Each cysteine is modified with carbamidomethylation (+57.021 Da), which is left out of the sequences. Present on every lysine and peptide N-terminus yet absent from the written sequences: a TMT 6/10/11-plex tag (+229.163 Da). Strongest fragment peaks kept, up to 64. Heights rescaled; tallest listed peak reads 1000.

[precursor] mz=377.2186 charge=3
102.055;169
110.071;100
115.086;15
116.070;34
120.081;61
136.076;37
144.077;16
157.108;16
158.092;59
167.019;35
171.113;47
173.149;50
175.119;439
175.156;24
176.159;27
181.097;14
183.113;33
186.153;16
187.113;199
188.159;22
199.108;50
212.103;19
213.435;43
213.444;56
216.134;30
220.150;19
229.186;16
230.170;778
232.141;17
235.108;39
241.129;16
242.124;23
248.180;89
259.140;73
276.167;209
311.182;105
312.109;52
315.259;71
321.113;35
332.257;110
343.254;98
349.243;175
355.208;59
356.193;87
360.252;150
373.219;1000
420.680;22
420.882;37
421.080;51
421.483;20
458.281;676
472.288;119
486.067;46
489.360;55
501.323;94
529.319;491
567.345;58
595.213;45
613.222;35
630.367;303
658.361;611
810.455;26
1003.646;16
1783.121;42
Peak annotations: imm. E = 102.055, y1-H2O+ = 157.108, y1-NH3+ = 158.092, internal PT-CO = 171.113, y1+ = 175.119, internal PT-H2O = 181.097, y3++ = 187.113, internal PT = 199.108, whole tag = 230.170, y2-NH3+ = 259.140, y2+ = 276.167, a1+ = 315.259, b1+ = 343.254, y3-H2O+ = 355.208, y3-NH3+ = 356.193, y3+ = 373.219, b2+ = 458.281, y4+ = 472.288, a3+ = 501.323, b3+ = 529.319, a4+ = 630.367, b4+ = 658.361
Suggested sequence: LDAEVPTR
Estimated confidence: very strong, 99%
Calculated mass: 1128.6342 Da
Mass error: -0.2 ppm
Intensity explained: 75%
Cleavages seen: 7 of 7
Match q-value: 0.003
Source protein: Plakophilin-1 (PKP1, Q13835)
Residues: 486-493
Taxon: Homo sapiens
Order not fixed by the main ion series: none

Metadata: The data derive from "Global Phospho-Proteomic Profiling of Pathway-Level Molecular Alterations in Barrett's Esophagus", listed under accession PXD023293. The biological material was derived from Homo sapiens. Sample details: material: esophageal biopsy; multiplexed: Barrett's esophagus, paired adjacent normal and non-Barrett's control biopsies. Enzymatic digestion was performed using trypsin. Run on Q Exactive HF-X. Fragment peaks have been charge-reduced to 1+ wherever their charge could be determined.